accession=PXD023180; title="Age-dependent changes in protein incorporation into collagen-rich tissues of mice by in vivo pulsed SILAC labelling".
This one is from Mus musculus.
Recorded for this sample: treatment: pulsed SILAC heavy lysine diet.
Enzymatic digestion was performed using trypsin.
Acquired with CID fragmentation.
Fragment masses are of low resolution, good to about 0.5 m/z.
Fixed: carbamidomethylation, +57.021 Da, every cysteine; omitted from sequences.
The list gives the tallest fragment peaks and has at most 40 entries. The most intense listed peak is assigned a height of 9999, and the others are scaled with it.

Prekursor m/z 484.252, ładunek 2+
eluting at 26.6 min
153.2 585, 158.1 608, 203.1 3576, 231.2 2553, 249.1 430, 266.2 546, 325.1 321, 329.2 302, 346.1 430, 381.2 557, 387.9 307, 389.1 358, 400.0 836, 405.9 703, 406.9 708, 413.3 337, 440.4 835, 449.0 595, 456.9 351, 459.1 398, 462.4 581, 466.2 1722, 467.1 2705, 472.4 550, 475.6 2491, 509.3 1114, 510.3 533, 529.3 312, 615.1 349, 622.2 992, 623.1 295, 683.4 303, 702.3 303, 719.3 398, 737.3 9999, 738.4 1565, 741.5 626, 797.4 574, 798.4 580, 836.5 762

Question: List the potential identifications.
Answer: MVDLQNNK(+6) (confidence 0.99)

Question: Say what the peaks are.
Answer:
m/z 153.2: y(1)
m/z 381.2: y(3)
m/z 509.3: y(4)
m/z 622.2: y(5)
m/z 737.3: y(6)
m/z 836.5: y(7)
m/z 231.2: b(2)
m/z 346.1: b(3)
m/z 459.1: b(4)
m/z 719.3: y(6)-H2O
m/z 683.4: b(6)-H2O
m/z 797.4: b(7)-H2O
m/z 798.4: b(7)-NH3
m/z 203.1: a(2)
m/z 475.6: p-H2O++
m/z 623.1: y(5) 13C
m/z 738.4: y(6) 13C

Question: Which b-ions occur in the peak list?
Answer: b2, b3 and b4.